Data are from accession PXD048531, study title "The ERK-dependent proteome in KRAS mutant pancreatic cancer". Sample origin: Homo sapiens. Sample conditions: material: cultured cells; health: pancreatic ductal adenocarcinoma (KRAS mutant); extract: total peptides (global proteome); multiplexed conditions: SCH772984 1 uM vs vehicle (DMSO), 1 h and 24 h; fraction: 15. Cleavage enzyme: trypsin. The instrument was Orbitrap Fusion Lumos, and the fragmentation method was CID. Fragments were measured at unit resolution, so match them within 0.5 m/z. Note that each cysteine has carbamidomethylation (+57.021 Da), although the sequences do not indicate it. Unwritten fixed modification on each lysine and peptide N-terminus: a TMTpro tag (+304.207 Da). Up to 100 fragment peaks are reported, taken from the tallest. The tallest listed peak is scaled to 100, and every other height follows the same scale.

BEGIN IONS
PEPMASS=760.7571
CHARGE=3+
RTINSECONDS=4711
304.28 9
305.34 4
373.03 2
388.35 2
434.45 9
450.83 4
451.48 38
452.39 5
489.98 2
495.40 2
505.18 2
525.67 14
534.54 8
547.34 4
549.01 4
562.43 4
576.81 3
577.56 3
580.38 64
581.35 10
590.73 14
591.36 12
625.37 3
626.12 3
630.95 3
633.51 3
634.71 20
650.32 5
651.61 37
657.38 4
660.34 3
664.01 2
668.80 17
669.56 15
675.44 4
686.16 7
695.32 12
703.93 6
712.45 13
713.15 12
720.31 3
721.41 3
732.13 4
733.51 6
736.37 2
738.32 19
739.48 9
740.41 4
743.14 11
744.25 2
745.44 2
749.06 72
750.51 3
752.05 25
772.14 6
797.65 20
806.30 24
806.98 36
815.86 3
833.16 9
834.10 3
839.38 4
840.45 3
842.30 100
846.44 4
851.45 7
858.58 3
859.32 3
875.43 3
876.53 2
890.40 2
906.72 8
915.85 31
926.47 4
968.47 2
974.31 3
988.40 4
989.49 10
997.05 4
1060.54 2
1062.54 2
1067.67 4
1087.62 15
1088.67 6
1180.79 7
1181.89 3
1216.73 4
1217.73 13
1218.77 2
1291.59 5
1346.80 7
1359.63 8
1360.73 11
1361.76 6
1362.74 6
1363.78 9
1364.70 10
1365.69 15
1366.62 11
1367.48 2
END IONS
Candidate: TVYLQSALSSSTSAEK, almost certain
PTMs: only the fixed ones
Molecular formula: C87[13C]14H168N20[15N]4O34
Backbone bonds with an ion: 8 of 15
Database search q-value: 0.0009
Taxon: Homo sapiens
Order taken from the database: T1-Y3, Q5-A7, S9-T12
Labelled peaks:
842.30	b14-H2O++
580.38	y2
451.48	y1
651.61	y3
806.98	y13++
915.85	b15++
738.32	y4
712.45	b11-H2O++
581.35	y2 isotope
739.48	y4 isotope
434.45	y1-NH3
1180.79	b8
452.39	y1 isotope
562.43	y2-H2O
1067.67	b7
633.51	y3-H2O
1181.89	b8 isotope
750.51	y12++